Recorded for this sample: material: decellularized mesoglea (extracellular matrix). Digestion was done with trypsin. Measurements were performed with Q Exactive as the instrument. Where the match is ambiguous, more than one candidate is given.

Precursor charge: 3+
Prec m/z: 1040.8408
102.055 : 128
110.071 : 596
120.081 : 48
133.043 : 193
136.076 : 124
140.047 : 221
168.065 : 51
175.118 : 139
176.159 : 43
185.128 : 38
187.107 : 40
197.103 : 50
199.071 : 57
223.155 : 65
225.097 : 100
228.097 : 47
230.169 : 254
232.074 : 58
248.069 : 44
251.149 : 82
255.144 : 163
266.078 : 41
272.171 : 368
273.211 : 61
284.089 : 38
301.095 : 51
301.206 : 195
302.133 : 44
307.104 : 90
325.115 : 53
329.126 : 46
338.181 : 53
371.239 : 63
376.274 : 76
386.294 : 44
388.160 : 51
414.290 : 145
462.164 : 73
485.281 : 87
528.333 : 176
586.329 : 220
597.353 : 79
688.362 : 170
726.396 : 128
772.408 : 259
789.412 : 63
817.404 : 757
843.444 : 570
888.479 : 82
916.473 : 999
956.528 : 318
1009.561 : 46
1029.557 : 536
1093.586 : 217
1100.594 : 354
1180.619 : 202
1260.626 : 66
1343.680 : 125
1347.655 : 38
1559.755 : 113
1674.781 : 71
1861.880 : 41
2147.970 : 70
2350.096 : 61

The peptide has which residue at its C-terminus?
Residue: arginine (R).

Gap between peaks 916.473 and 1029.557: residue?
The separation is 113.084, consistent with leucine or isoleucine (L/I) at residue mass 113.084.

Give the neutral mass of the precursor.
Mass (neutral) 3119.501 Da, computed as (m/z − 1.00728) × 3.

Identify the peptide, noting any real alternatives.
1. (tmt)-AINC(cam)EVIAC(cam)SVDSEYSHLAWTNVPR, confident, 99%

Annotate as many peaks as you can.
y1: 175.118
y2: 272.171
y3: 371.239
y4: 485.281
y5: 586.329
y6: 772.408
y7: 843.444
y8: 956.528
y9: 1093.586
y10: 1180.619
y11: 1343.680
y13: 1559.755
y14: 1674.781
b1: 301.206
b2: 414.290
b3: 528.333
b4: 688.362
b5: 817.404
b6: 916.473
b7: 1029.557
b8: 1100.594
b9: 1260.626
b10: 1347.655
y2-17: 255.144
a1: 273.211
a2: 386.294
a5: 789.412
a6: 888.479
internal IA: 185.128
internal SV: 187.107
internal SH-28: 197.103
internal HL-28: 223.155
internal SH: 225.097
internal AC(cam): 232.074
internal C(cam)S: 248.069
internal HL: 251.149
internal SVD: 302.133
internal SHL: 338.181
internal INC(cam): 388.160
internal C(cam)SVD: 462.164
imm(E): 102.055
imm(H): 110.071
imm(C(cam)): 133.043
imm(Y): 136.076
whole tag: 230.169